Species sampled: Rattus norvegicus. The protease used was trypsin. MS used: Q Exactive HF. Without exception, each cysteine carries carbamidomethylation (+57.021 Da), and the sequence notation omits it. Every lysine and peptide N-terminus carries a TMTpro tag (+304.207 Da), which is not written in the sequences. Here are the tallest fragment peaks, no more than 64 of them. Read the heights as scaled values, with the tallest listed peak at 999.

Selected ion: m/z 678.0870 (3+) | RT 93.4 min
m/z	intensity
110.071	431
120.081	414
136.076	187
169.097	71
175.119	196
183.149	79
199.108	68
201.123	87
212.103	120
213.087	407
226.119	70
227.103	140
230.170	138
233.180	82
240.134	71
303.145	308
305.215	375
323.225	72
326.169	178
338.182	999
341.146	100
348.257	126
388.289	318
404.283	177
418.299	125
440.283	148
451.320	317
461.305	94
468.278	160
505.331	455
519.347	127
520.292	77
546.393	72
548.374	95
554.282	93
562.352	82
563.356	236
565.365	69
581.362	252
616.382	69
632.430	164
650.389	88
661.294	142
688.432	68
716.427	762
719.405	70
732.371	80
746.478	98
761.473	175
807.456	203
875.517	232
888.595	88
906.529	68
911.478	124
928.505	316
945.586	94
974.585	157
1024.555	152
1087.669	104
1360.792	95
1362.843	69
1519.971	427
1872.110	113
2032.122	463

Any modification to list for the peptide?
No, there is none to report.

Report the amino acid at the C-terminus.
The residue is phenylalanine (F).

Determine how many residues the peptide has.
Length: 12 residues.

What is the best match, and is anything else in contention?
TLLENVLKPLHF 95%

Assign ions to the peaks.
imm. H	110.071
imm. F	120.081
y_2	303.145
intact tag	305.215
b_2	519.347
b_3	632.430
b_4	761.473
b_5	875.517
y_5	945.586
b_6	974.585
b_7	1087.669
b_8	1519.971